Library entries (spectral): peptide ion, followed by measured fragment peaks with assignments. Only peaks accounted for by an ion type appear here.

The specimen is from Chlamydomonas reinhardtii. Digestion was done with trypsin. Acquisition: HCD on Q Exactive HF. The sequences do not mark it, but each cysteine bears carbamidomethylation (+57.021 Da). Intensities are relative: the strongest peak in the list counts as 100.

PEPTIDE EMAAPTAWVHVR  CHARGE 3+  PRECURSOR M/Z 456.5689
102.055:16 a1
104.053:11 imm M
110.072:13 imm H
115.087:31 int AA-CO
141.102:11 int AP-CO
143.081:13 int AA
145.098:12 int TA-CO
155.081:3 int TA-H2O
159.092:34 imm W
169.097:7 int AP
171.113:62 int PT-CO
173.092:9 int TA
175.090:5 int MA-CO
175.119:39 y1
181.097:49 int PT-H2O
199.108:46 int PT
203.085:7 int MA
206.127:8 y3(2+)
209.139:4 int VH-CO
230.129:4 int AW-CO
233.096:61 a2
237.135:10 int VH
243.080:30 b2-H2O
252.134:34 int APT-H2O
258.123:9 int AW
261.091:15 b2
270.145:28 int APT
274.122:3 int MAA
274.188:22 y2
314.117:87 b3-H2O
332.127:6 b3
340.188:4 y5-NH3(2+)
348.700:23 y5(2+)
359.172:4 int TAW
384.221:12 y6(2+)
385.154:3 b4-H2O
394.218:12 y3-NH3
411.246:63 y3
425.739:10 y7-H2O(2+)
434.744:27 y7(2+)
483.269:51 y8(2+)
493.290:5 y4-NH3
510.315:69 y4
518.784:3 y9(2+)
555.294:4 int PTAWV
679.366:5 y5-NH3
692.350:4 int PTAWVH
696.394:78 y5
750.401:6 y6-NH3
767.431:100 y6
850.469:6 y7-H2O
851.458:4 y7-NH3
868.479:85 y7
965.532:19 y8
Certainty: near certain

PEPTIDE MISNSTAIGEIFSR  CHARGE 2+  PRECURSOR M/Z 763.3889
104.053:17 imm M
120.081:10 imm F
174.087:2 int SN-CO
175.119:8 y1
201.123:4 int IS
202.082:11 int SN
217.137:100 a2
242.113:2 int STA-H2O
245.132:24 b2
260.123:1 int STA
262.151:6 y2
271.104:4 int SNS-H2O
289.114:7 int SNS
300.156:3 int IGE
314.152:3 b3-H2O
315.165:1 int ISN
332.163:6 b3
392.191:3 y3-NH3
409.219:10 y3
428.197:1 b4-H2O
446.208:2 b4
522.304:12 y4
533.239:2 b5
651.346:5 y5
690.355:1 y6-H2O
691.342:2 y6-NH3
708.367:44 y6
821.451:27 y7
892.488:26 y8
993.536:21 y9
1080.568:16 y10
1177.584:3 y11-NH3
1194.611:11 y11
1246.621:1 b12-H2O
1263.629:4 y12-H2O
1264.630:10 b12
1281.643:43 y12
1394.725:1 y13
Certainty: near certain